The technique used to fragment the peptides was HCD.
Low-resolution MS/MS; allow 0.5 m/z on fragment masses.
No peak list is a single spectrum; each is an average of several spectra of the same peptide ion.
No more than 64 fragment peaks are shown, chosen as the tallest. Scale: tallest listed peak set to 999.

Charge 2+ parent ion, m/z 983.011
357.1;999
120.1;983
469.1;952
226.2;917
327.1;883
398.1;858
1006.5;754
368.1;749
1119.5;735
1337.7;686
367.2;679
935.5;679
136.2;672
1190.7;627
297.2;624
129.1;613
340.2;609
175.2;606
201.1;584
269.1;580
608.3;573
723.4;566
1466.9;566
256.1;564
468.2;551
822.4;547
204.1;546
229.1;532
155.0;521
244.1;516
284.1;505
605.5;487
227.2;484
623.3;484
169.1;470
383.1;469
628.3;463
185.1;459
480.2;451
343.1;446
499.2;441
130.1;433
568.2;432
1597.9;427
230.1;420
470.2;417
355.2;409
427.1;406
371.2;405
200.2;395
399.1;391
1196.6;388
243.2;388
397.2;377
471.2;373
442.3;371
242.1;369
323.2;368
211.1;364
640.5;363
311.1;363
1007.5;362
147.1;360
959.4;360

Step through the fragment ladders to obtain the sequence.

The precursor at m/z 983.011, charge 2+, has a neutral mass of 1964.007 Da.

From a start of water plus a proton (19.018), the y ions read from the C-terminal end:
y1 147.1: +128.1 = K/Q
y2 204.1: +57.0 = G
y3 367.2: +163.1 = Y
y4 480.2: +113.0 = L/I
y5 608.3: +128.1 = K/Q
y6 723.4: +115.1 = D
y7 822.4: +99.0 = V
y8 935.5: +113.1 = L/I
y9 1006.5: +71.0 = A
y10 1119.5: +113.0 = L/I
y11 1190.7: +71.2 = A
y12 1337.7: +147.0 = F
y13 1466.9: +129.2 = E
y14 1597.9: +131.0 = M
How far from the last y ion to MH+? 367.1 = a gap of unknown composition

b ladder (N-terminus first), start = proton (1.007):
b2 155.0: +154.0 = possibly G + P
b3 226.2: +71.2 = A
b4 297.2: +71.0 = A
b5 368.1: +70.9 = A
b6 499.2: +131.1 = M
b7 628.3: +129.1 = E
b(n) 959.4: +331.1 = a gap of unknown composition

What the steps support is (154.0 Da)AAAMEFALALVD(K/Q)LYG(K/Q); they leave the rest open. Any L could be I.

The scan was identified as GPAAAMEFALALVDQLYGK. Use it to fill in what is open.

GP weighs 154.074, for the gap of 154.0.
Peptide mass: 1964.008 Da (calculated).

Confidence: very strong
Matched peaks: 120.1 -> immonium F; 129.1 -> y1-H2O; 136.2 -> immonium Y; 147.1 -> y1; 155.0 -> b2; 204.1 -> y2; 226.2 -> b3; 297.2 -> b4; 367.2 -> y3; 368.1 -> b5; 480.2 -> y4; 499.2 -> b6; 608.3 -> y5; 628.3 -> b7; 723.4 -> y6; 822.4 -> y7; 935.5 -> y8; 959.4 -> b10; 1006.5 -> y9; 1007.5 -> y9 13C; 1119.5 -> y10; 1190.7 -> y11; 1337.7 -> y12; 1466.9 -> y13; 1597.9 -> y14